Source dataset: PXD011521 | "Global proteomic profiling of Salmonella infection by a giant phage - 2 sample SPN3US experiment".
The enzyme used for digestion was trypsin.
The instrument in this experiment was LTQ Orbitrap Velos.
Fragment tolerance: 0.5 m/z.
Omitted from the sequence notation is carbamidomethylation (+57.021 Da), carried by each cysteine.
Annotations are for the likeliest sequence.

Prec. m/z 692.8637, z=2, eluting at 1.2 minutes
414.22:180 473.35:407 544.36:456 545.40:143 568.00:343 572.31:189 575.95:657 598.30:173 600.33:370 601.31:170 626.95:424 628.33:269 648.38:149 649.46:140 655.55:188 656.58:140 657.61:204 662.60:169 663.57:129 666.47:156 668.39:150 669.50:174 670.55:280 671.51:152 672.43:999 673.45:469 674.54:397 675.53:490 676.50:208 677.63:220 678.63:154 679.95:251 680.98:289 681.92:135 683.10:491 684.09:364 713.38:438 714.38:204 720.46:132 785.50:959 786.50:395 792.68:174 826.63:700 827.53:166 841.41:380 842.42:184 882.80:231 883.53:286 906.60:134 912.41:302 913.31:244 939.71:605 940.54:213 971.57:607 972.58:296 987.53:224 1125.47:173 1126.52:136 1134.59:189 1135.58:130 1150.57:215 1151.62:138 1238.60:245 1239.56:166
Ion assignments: 473.35 -> y(4); 544.36 -> y(5) +A; 672.43 -> y(6) +Q; 785.50 -> y(7) +I; 987.53 -> y(8) +W[+15.9949]; 1150.57 -> y(9) +Y; 575.95 -> y(9)²⁺; 657.61 -> y(10)²⁺ +Y; 600.33 -> b(4); 713.38 -> b(5) +I; 841.41 -> b(6) +Q; 912.41 -> b(7) +A; 1125.47 -> b(9) +NV; 1238.60 -> b(10) +L; 572.31 -> a(4); 545.40 -> y(5) iso1; 601.31 -> b(4) iso1; 673.45 -> y(6) iso1; 714.38 -> b(5) iso1; 786.50 -> y(7) iso1; 842.42 -> b(6) iso1; 1126.52 -> b(9) iso1; 1151.62 -> y(9) iso1; 1239.56 -> b(10) iso1
Top candidate: AYYW[+15.9949]IQANVLK, possible, 55%
Observed mass: 1383.713 Da